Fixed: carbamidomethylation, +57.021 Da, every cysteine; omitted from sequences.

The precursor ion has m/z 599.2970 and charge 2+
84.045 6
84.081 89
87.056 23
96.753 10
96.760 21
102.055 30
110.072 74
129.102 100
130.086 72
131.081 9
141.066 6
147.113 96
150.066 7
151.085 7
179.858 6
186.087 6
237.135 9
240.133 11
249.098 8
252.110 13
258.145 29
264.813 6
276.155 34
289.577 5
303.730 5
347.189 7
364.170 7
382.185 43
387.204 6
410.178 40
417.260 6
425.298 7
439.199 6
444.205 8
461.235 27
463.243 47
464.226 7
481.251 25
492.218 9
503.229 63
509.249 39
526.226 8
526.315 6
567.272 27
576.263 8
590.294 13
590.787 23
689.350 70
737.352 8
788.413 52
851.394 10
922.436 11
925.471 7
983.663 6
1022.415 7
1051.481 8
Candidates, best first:
* GTNHVLDNAEK (very high)
Formula: C49H80N16O19; Calculated monoisotopic mass: 1196.5786 Da; Explained intensity: 81%; Source protein: Proline iminopeptidase (TRIADDRAFT_37422, B3RT61); Residues: 248-258
Peaks accounted for:
- 84.045: immonium E-H2O
- 84.081: immonium K-NH3
- 87.056: immonium N
- 102.055: immonium E
- 110.072: immonium H
- 129.102: y1-H2O
- 130.086: y1-NH3
- 131.081: a2
- 141.066: b2-H2O
- 147.113: y1
- 186.087: int(NA)
- 237.135: int(HV)
- 252.110: int(NH)
- 258.145: y2-H2O
- 276.155: y2
- 347.189: y3
- 382.185: a4
- 410.178: b4
- 444.205: y4-NH3
- 461.235: y4
- 463.243: y8 2+
- 481.251: a5
- 492.218: b5-NH3
- 509.249: b5
- 576.263: y5
- 590.294: precursor-H2O 2+
- 590.787: precursor-NH3 2+
- 689.350: y6
- 737.352: b7
- 788.413: y7
- 851.394: b8
- 922.436: b9
- 925.471: y8
- 1051.481: b10

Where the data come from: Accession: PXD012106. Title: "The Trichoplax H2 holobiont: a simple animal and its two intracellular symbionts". Organism(s): Trichoplax sp. H2. Cleavage enzyme: trypsin. Which instrument and fragmentation? Q Exactive and HCD.